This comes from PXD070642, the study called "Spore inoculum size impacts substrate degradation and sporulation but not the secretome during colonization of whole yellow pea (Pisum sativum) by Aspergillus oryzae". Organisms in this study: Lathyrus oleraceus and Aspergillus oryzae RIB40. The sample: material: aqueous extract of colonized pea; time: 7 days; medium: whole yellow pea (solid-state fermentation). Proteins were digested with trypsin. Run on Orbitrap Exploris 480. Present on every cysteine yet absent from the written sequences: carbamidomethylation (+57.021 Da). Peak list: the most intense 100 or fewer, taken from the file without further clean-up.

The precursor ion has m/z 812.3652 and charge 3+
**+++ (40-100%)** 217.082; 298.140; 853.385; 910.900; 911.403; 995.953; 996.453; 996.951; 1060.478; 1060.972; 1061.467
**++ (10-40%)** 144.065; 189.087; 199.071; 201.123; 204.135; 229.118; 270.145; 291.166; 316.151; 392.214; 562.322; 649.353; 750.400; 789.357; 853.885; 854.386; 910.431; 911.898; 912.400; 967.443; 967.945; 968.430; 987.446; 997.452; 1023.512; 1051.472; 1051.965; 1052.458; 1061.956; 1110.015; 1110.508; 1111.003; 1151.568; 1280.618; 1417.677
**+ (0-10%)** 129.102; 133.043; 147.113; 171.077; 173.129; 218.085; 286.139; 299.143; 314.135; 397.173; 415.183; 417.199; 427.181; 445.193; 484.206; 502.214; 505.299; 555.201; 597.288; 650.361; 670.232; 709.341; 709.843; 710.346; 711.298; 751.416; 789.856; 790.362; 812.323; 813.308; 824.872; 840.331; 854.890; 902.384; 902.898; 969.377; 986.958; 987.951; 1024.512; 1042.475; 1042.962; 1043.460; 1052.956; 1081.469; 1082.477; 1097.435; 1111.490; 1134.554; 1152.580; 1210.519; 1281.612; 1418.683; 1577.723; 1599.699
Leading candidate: DTVEGLDGACHEQICTSGLTSGK
Reliability: almost certain
Modified residues: only the fixed ones; Formula: C97H159N29O40S2; Precursor error: -0.1 ppm; Bonds covered: 21 of 22; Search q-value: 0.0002; Protein match: DNA, SC003 (AO090003000833, Q2UKF1); Location: 146-168; Observed mass: 2434.074 Da
Peak labels:
* 995.95 = y19^2+
* 996.45 = y19^2+ M+1
* 298.14 = b3-18
* 1060.97 = y20^2+ M+1
* 1060.48 = y20^2+
* 910.90 = y17^2+
* 911.40 = y17^2+ M+1
* 996.95 = y19^2+ M+2
* 217.08 = b2
* 853.39 = y16^2+
* 1061.47 = y20^2+ M+2
* 853.89 = y16^2+ M+1
* 910.43 = y9
* 1051.97 = y20-18^2+ M+1
* 189.09 = a2
* 199.07 = b2-18
* 1051.47 = y20-18^2+
* 911.90 = y17^2+ M+2
* 392.21 = y4
* 291.17 = y3
* 229.12 = int VE
* 1110.51 = y21^2+ M+1
* 854.39 = y16^2+ M+2
* 1052.46 = y20-18^2+ M+2
* 967.44 = y18^2+
* 1110.02 = y21^2+
* 997.45 = y19^2+ M+3
* 967.95 = y18^2+ M+1
* 649.35 = y7
* 750.40 = y8
* 316.15 = b3
* 201.12 = int TV
* 789.36 = y14^2+
* 1023.51 = y10
* 1280.62 = y12
* 1151.57 = y11
* 562.32 = y6
* 204.14 = y2
* 1111.00 = y21^2+ M+2
* 912.40 = y17^2+ M+3
* 1417.68 = y13
* 987.45 = y19-17^2+
* 709.34 = y13^2+
* 445.19 = b4
* 286.14 = int VEG
* 789.86 = y14^2+ M+1
* 299.14 = b3-18 M+1
* 987.95 = y19-17^2+ M+1
* 1281.61 = y12 M+1
* 1052.96 = y20-18^2+ M+3
* 173.13 = int TV-28
* 502.21 = b5
* 1024.51 = y10 M+1
* 1418.68 = y13 M+1
* 709.84 = y13^2+ M+1
* 902.38 = y17-17^2+
* 129.10 = y1-18
* 1152.58 = y11 M+1
* 147.11 = y1
* 824.87 = y15^2+
* 484.21 = b5-18
* 650.36 = y7 M+1
* 597.29 = b6-18
* 415.18 = int EGLD
* 218.09 = b2 M+1
* 133.04 = immonium C(cam)
* 854.89 = y16^2+ M+3
* 505.30 = y5
* 790.36 = y14^2+ M+2
* 710.35 = y13^2+ M+2
* 1134.55 = y11-17
* 417.20 = a4
* 427.18 = b4-18
* 555.20 = int CHEQ